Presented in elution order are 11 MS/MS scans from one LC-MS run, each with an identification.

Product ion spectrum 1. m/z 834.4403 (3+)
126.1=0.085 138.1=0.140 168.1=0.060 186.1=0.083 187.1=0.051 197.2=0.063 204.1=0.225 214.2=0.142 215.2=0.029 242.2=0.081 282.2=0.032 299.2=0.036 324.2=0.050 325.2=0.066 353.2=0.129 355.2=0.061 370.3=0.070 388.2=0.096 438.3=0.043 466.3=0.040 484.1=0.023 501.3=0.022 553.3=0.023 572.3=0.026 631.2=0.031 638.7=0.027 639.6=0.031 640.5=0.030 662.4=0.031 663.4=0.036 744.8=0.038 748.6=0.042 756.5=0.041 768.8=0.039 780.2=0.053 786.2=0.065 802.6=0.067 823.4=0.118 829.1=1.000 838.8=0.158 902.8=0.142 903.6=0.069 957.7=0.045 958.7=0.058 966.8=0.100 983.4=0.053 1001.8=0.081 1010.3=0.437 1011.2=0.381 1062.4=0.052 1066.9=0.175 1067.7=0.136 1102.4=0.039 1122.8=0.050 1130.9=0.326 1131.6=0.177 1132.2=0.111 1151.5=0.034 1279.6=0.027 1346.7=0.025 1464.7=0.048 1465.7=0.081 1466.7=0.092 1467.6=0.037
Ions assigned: 355.2 [y3 +HAK], 484.1 [y4 +E], 838.8 [y15 2+], 902.8 [y16 2+ +Q], 966.8 [y17 2+ +Q], 1010.3 [y18 2+ +S], 1066.9 [y19 2+ +I], 1102.4 [y20 2+ +A], 1130.9 [y21 2+ +G], 242.2 [b2 +QL], 299.2 [b3 +G], 370.3 [b4 +A], 282.2 [b3-NH3], 353.2 [b4-NH3], 214.2 [a2]
Hits:
- QLGAISQQGMSVQLRVPHSEHAK, fairly high
Species: Mus musculus

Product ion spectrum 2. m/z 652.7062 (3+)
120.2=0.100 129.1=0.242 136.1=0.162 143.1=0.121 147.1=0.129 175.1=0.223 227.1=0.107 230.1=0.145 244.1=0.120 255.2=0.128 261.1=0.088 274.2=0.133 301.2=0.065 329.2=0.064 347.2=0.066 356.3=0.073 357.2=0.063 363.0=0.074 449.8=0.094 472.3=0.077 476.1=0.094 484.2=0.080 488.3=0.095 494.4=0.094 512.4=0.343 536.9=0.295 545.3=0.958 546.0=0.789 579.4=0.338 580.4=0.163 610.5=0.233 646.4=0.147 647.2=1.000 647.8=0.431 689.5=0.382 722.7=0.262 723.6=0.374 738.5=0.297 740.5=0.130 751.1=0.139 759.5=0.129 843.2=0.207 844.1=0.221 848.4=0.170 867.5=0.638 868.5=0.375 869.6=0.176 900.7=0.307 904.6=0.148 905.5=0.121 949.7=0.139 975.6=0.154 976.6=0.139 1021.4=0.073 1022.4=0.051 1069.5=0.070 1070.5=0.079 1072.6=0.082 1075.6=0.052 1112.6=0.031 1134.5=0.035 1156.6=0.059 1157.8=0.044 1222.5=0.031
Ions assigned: 175.1 [y1 +R], 579.4 [y5], 545.3 [y10 2+], 722.7 [y13 2+ +PEE], 844.1 [y15 2+ +LE], 900.7 [y16 2+ +L], 512.4 [b4], 867.5 [b7 +PEE], 1021.4 [b9 +PG], 1134.5 [b10 +L], 689.5 [b12 2+ +SR], 843.2 [b15 2+ +PPL], 255.2 [y2-NH3], 975.6 [y9-NH3], 1072.6 [y10-NH3], 494.4 [b4-H2O], 129.1 [a1], 488.3 [y9-NH3 2+ or y9-H2O 2+], 580.4 [y5 isotope], 868.5 [b7 isotope], 1022.4 [b9 isotope]
Hits:
- RLLEPEEPGLSRPPLPR, high
Species: Mus musculus

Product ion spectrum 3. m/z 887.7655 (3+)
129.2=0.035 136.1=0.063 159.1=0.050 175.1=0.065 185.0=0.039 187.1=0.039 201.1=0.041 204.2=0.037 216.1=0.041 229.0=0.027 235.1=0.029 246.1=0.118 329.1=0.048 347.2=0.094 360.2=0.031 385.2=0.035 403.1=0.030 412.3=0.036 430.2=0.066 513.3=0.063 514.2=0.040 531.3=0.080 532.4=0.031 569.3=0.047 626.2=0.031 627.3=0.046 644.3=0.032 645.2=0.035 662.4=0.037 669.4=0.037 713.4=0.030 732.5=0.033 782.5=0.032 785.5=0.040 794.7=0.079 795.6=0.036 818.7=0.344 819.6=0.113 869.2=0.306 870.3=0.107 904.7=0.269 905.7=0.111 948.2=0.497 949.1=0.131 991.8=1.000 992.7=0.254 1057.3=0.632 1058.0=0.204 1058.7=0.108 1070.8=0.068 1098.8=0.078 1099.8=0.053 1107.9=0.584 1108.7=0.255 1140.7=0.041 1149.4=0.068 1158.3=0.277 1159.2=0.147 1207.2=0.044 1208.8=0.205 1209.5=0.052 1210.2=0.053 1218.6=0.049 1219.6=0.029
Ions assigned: 175.1 [y1 +R], 785.5 [y7], 569.3 [y10 2+ +RPV], 669.4 [y12 2+ +SI], 818.7 [y15 2+ +PNS], 869.2 [y16 2+ +T], 904.7 [y17 2+ +A], 948.2 [y18 2+ +S], 991.8 [y19 2+ +S], 1057.3 [y20 2+ +M], 1107.9 [y21 2+ +T], 1158.3 [y22 2+ +T], 1208.8 [y23 2+ +T], 246.1 [b2 +MN], 347.2 [b3 +T], 229.0 [b2-NH3], 329.1 [b3-H2O], 430.2 [b4-H2O], 531.3 [b5-H2O], 662.4 [b6-H2O], 136.1 [imm Y], 532.4 [b5-H2O isotope]
Hits:
- MNTTTMSSATPNSSIRPVFGGSVYR, high
Species: Mus musculus

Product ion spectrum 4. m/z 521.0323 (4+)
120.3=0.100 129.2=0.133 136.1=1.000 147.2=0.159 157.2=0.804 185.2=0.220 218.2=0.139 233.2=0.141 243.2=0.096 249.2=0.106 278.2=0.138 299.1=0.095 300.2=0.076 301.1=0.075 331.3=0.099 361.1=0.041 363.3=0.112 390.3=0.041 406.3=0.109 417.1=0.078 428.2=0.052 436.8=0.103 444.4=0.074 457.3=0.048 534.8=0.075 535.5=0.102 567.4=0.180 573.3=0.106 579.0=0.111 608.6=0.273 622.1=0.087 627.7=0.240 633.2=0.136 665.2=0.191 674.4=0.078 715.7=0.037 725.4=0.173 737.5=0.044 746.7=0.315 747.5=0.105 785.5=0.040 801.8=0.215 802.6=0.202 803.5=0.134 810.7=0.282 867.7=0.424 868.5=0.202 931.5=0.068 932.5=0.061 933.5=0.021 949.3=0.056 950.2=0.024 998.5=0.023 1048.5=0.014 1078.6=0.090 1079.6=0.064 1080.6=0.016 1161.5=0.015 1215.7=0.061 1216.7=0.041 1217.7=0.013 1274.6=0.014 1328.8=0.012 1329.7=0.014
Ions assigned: 147.2 [y1 +K], 218.2 [y2 +A], 331.3 [y3 +L], 444.4 [y4 +I], 674.4 [y6 +TE], 803.5 [y7 +E], 931.5 [y8 +K], 1078.6 [y9 +F], 1215.7 [y10 +H], 608.6 [y10 2+], 406.3 [y10 3+], 1328.8 [y11 +I], 665.2 [y11 2+], 746.7 [y12 2+ +Y], 867.7 [y14 2+ +NQ], 949.3 [y15 2+ +Y], 633.2 [y15 3+], 185.2 [b2 +AL], 622.1 [b15 3+], 129.2 [y1-H2O], 785.5 [y7-H2O], 457.3 [y8-H2O 2+], 737.5 [y12-H2O 2+], 157.2 [a2], 725.4 [a6], 573.3 [b5-NH3 or y5], 810.7 [y13 2+ or b13-H2O 2+], 120.3 [imm F], 136.1 [imm Y], 1079.6 [y9 isotope], 1216.7 [y10 isotope]
Hits:
- ALYNQYIHFKETEILAK, high
Species: Mus musculus

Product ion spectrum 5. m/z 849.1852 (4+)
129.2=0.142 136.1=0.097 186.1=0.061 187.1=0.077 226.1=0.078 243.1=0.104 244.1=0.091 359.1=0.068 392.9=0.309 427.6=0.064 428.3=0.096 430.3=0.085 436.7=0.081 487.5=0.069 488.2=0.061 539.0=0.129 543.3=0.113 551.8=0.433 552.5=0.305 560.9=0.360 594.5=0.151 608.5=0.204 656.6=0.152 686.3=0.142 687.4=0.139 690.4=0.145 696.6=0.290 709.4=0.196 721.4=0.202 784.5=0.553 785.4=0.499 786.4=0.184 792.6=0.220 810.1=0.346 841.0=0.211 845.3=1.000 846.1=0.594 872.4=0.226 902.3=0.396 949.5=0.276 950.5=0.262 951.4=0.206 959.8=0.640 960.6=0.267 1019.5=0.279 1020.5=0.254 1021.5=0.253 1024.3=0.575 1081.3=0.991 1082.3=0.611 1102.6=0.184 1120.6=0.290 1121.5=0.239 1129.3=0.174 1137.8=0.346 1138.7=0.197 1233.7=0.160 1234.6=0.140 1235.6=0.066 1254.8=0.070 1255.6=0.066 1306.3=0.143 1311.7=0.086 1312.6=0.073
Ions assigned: 430.3 [y4], 687.4 [y7 +ASV], 784.5 [y8 +P], 392.9 [y8 2+], 1254.8 [y13], 696.6 [y14 2+ +H], 810.1 [y16 2+ +NI], 902.3 [y18 2+ +LA], 959.8 [y19 2+ +D], 1024.3 [y20 2+ +E], 1081.3 [y21 2+ +N], 721.4 [y21 3+], 1137.8 [y22 2+ +L], 792.6 [y23 3+ +T], 243.1 [b2 +NQ], 686.3 [b6], 872.4 [b8 +VS], 436.7 [b8 2+], 1019.5 [b9 +F], 1120.6 [b10 +T], 560.9 [b10 2+], 1233.7 [b11 +L], 226.1 [b2-NH3], 1102.6 [b10-H2O], 428.3 [a4], 1121.5 [b10 isotope], 1234.6 [b11 isotope], 1255.6 [y13 isotope]
Hits:
- NQGRTEVSFTLNEDLANIHDIGGKPASVSAPR, high
Species: Mus musculus

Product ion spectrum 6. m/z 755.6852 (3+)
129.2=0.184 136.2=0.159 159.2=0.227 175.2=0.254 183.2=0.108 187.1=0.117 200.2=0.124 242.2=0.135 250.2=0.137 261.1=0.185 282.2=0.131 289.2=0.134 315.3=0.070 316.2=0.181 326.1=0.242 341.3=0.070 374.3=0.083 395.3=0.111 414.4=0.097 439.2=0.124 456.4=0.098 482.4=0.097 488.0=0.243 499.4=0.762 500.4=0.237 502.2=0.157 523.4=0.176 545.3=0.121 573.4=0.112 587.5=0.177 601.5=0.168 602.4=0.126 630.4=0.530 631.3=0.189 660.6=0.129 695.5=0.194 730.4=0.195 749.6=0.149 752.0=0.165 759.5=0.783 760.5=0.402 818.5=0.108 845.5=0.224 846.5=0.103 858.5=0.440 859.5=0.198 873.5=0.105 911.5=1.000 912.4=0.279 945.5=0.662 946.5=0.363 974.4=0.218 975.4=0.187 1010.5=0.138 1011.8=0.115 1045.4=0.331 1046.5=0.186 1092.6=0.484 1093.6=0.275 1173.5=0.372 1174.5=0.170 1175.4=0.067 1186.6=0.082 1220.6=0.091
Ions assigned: 175.2 [y1 +R], 289.2 [y3 +GG], 499.4 [y5 +PL], 250.2 [y5 2+], 630.4 [y6 +M], 759.5 [y7 +E], 858.5 [y8 +V], 945.5 [y9 +S], 1092.6 [y10 +F], 1220.6 [y11 +Q], 545.3 [b5], 730.4 [b7 +GQ], 845.5 [b8 +D], 974.4 [b9 +E], 488.0 [b9 2+], 1045.4 [b10 +A], 523.4 [b10 2+], 1173.5 [b11 +Q], 587.5 [b11 2+], 818.5 [b15 2+], 695.5 [b13-H2O 2+], 200.2 [a2], 500.4 [y5 isotope], 631.3 [y6 isotope], 760.5 [y7 isotope], 846.5 [b8 isotope], 859.5 [y8 isotope], 946.5 [y9 isotope], 1046.5 [b10 isotope], 1093.6 [y10 isotope], 1174.5 [b11 isotope]
Hits:
- AREGMGQDEAQFSVEMPLGGR, high
Species: Mus musculus

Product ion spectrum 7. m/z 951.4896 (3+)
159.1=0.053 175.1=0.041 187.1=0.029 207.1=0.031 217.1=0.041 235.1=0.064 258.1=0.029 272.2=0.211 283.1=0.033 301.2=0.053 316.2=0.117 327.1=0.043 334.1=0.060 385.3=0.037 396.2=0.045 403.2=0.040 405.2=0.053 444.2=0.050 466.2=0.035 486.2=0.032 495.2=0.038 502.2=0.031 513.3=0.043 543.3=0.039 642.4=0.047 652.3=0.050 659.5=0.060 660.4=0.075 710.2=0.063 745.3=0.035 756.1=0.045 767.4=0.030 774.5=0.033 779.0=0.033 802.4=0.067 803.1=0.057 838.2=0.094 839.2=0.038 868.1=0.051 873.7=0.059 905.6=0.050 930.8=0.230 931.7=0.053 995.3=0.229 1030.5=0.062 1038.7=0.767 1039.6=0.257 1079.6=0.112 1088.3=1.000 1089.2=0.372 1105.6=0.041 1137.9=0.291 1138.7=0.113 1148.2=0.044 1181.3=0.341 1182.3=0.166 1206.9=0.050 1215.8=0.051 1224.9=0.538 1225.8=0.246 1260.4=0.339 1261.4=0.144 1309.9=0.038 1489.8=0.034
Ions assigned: 175.1 [y1 +R], 659.5 [y11 2+], 802.4 [y14 2+ +GQT], 838.2 [y15 2+ +A], 930.8 [y17 2+ +NA], 995.3 [y18 2+ +E], 1038.7 [y19 2+ +S], 1088.3 [y20 2+ +V], 1137.9 [y21 2+ +V], 1181.3 [y22 2+ +S], 1224.9 [y23 2+ +S], 1260.4 [y24 2+ +A], 1309.9 [y25 2+ +V], 235.1 [b2 +FS], 334.1 [b3 +V], 405.2 [b4 +A], 217.1 [b2-H2O], 316.2 [b3-H2O], 660.4 [b7-H2O], 207.1 [a2]
Hits:
- FSVASSVVSENAAGQTPTRPISTNLYR, high
Species: Mus musculus

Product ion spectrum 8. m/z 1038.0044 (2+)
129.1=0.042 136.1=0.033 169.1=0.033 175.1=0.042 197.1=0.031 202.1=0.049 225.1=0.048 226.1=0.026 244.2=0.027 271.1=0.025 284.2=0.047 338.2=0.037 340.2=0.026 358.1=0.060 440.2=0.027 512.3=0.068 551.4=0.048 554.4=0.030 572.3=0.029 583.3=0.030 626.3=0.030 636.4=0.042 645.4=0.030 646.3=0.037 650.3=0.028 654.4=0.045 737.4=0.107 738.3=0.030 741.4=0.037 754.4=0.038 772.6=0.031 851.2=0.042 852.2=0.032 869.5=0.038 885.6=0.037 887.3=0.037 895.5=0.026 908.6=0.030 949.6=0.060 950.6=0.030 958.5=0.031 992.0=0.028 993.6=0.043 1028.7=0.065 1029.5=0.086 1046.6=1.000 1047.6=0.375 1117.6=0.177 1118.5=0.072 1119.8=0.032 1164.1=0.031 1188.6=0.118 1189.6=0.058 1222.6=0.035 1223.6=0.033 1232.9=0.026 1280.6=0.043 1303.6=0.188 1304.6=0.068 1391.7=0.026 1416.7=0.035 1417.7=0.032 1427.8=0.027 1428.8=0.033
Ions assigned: 175.1 [y1 +R], 338.2 [y2 +Y], 551.4 [y4 +NV], 650.3 [y5 +V], 737.4 [y6 +S], 949.6 [y8 +PD], 1046.6 [y9 +P], 1117.6 [y10 +A], 1188.6 [y11 +A], 1303.6 [y12 +D], 1416.7 [y13 +L], 202.1 [b2 +NS], 572.3 [b6], 958.5 [b10], 1223.6 [b13 +APP], 271.1 [b3-H2O], 358.1 [b4-H2O], 554.4 [b6-H2O], 754.4 [b8-H2O], 869.5 [b9-H2O], 136.1 [imm Y], 738.3 [y6 isotope], 950.6 [y8 isotope], 1047.6 [y9 isotope], 1118.5 [y10 isotope], 1189.6 [y11 isotope], 1304.6 [y12 isotope], 1417.7 [y13 isotope]
Hits:
- NSSSPVSLDAAPPDSVNVYR, high
Species: Mus musculus

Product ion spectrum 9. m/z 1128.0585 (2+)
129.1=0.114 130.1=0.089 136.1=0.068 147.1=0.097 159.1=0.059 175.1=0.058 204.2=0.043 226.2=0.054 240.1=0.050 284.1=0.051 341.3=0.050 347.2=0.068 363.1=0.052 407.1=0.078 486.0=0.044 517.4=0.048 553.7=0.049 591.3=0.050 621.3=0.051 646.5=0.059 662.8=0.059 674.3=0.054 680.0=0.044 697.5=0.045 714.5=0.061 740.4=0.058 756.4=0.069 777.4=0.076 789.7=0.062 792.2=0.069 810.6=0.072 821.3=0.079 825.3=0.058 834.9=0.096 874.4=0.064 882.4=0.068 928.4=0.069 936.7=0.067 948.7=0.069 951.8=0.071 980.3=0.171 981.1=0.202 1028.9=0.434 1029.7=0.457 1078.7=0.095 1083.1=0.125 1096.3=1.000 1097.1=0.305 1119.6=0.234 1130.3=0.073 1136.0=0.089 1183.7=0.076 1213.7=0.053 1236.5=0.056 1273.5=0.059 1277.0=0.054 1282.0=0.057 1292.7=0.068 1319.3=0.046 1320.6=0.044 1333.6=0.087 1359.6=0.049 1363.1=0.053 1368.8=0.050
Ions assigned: 147.1 [y1 +K], 347.2 [y3 +TV], 517.4 [y5 +GI], 646.5 [y6 +E], 777.4 [y7 +M], 363.1 [b3 +M[Oxidation]SQ], 621.3 [b5 +EE], 1236.5 [b10], 129.1 [y1-H2O]
Hits:
- M[Oxidation]SQEEVNVFRLEMEGITVK, fairly high
Species: Mus musculus

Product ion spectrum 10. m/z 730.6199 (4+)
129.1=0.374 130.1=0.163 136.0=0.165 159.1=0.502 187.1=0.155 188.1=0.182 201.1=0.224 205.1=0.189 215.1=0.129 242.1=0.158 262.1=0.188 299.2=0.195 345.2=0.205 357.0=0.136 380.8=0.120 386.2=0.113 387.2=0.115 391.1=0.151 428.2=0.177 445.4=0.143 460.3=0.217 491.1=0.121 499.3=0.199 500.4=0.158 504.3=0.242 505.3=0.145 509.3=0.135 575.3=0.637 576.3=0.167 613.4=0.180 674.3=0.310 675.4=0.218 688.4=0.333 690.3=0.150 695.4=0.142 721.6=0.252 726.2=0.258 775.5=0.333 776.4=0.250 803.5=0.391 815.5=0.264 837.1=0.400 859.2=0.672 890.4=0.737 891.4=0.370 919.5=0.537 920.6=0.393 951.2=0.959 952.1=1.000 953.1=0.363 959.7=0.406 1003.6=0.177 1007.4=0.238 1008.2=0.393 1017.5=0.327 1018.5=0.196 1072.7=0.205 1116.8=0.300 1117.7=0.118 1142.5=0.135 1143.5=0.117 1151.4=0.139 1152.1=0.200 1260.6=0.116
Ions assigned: 345.2 [y3 +AVR], 460.3 [y4 +D], 575.3 [y5 +D], 688.4 [y6 +I], 803.5 [y7 +D], 890.4 [y8 +S], 1003.6 [y9 +I], 1260.6 [y11 +EQ], 815.5 [y14 2+ +QLK], 859.2 [y15 2+ +S], 952.1 [y16 2+ +W], 299.2 [b3 +KGI], 386.2 [b4 +S], 499.3 [b5 +L], 613.4 [b6 +N], 380.8 [b7 2+ +M[Oxidation]], 445.4 [b8 2+ +E], 1017.5 [b9 +Q], 509.3 [b9 2+], 1116.8 [b19 2+], 726.2 [precursor-H2O 4+], 159.1 [imm W], 576.3 [y5 isotope], 891.4 [y8 isotope], 1018.5 [b9 isotope]
Hits:
- KGISLNM[Oxidation]EQWSQLKEQISDIDDAVR, high
Species: Mus musculus

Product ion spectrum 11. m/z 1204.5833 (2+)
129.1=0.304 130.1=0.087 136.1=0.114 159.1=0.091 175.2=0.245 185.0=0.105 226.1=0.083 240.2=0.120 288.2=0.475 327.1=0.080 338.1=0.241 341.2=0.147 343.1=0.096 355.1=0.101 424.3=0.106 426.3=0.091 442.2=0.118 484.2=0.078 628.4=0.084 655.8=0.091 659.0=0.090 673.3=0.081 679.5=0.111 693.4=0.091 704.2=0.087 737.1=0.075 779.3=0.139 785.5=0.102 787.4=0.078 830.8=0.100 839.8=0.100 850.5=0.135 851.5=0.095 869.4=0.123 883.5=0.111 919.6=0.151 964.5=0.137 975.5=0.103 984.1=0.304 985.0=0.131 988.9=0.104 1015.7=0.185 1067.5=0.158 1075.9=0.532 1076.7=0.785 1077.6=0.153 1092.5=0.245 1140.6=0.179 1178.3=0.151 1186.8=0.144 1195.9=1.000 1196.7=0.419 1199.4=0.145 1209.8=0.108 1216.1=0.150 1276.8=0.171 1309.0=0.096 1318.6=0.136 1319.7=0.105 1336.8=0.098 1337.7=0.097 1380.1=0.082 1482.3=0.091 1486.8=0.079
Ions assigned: 175.2 [y1 +R], 288.2 [y2 +L], 779.3 [y7], 850.5 [y8 +A], 964.5 [y9 +N], 1092.5 [y10 +Q], 1318.6 [y12 +LL], 984.1 [y18 2+], 1075.9 [y20 2+ +PS], 355.1 [b3 +EKP], 442.2 [b4 +S], 659.0 [b12 2+], 1486.8 [y14-H2O], 240.2 [b2-H2O], 338.1 [b3-NH3], 424.3 [b4-H2O], 1195.9 [precursor-H2O 2+], 1319.7 [y12 isotope]
Hits:
- EKPSPSMFGELLQNASTMGDLR, fairly high
Species: Mus musculus

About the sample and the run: Taxonomy: Mus musculus. The study examines the order of chromatin and transcription changes during X chromosome loss of activity, induced by doxycycline-driven Xist expression in female mouse embryonic stem cells. To find HDAC3 interaction partners, anti-FLAG immunoprecipitations from endogenously 3xFLAG-tagged HDAC3 cells were compared with untagged parental cells by label-free mass spectrometry, in five replicates each. Sample conditions: strain: TX1072 female embryonic stem cell line or derived clone; material: embryonic stem cell nuclear extract; extract: anti-FLAG immunoprecipitation, on-bead digest. Digest: trypsin. Measured on Orbitrap Fusion (HCD). Low-resolution MS/MS; allow 0.5 m/z on fragment masses.